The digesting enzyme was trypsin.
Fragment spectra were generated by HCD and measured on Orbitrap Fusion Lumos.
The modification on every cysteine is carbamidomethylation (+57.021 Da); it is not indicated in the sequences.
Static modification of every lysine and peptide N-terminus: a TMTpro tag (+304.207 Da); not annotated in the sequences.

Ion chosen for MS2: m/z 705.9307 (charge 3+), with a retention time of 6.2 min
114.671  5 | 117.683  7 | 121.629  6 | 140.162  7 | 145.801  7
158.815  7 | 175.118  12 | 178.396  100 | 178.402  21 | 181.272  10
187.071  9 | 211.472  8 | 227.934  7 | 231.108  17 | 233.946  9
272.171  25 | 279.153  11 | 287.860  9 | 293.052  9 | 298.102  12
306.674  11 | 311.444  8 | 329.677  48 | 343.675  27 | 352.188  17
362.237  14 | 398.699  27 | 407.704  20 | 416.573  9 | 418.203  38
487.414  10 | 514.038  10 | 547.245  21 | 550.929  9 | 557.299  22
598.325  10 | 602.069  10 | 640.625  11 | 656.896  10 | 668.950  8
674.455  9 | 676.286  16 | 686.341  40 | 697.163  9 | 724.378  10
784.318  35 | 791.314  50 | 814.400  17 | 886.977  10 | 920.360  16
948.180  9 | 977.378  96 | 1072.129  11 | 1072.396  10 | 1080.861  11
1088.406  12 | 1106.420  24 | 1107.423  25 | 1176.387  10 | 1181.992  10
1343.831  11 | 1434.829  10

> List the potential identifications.
GS(ph)GS(ph)EQEGEDEEGGER
Probability correct: 99%

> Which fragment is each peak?
y1 = 175.12 | y4 = 418.20 | y5 = 547.25 | y6 = 676.29 | y7 = 791.31 | y8 = 920.36 | y9 = 977.38 | y10 = 1106.42 | b1 = 362.24 | y10-H2O = 1088.41 | b5-H3PO4 = 784.32 | y10 iso1 = 1107.42

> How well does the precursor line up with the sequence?
Error in ppm: +3.0 (calculated m/z 705.9286).

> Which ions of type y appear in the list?
y1, y4, y5, y6, y7, y8, y9 and y10.

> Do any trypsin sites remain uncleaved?
Count: 0.